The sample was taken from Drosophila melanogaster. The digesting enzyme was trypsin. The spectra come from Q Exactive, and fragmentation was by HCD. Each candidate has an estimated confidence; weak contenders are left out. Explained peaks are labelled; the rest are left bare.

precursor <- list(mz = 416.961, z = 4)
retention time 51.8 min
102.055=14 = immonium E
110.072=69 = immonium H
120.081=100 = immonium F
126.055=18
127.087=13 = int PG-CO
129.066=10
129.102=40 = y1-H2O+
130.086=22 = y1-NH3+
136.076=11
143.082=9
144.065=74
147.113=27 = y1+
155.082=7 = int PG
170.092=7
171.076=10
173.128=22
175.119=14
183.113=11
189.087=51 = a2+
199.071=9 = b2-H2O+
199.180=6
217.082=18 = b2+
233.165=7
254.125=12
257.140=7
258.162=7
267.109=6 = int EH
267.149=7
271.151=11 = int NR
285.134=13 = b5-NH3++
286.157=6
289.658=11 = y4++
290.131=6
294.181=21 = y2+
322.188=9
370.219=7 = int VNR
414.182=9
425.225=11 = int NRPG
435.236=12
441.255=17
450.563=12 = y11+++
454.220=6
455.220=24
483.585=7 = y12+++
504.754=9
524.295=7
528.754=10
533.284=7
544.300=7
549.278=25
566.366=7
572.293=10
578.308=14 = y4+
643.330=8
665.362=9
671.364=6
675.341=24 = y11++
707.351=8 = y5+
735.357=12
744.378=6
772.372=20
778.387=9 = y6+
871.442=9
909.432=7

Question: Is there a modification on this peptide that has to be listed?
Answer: No, none to report.

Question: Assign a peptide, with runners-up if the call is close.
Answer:
  DTVNRPGFAEHFFK (prob. 99%)

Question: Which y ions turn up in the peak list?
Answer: y1, y2, y4, y5, y6, y11 and y12.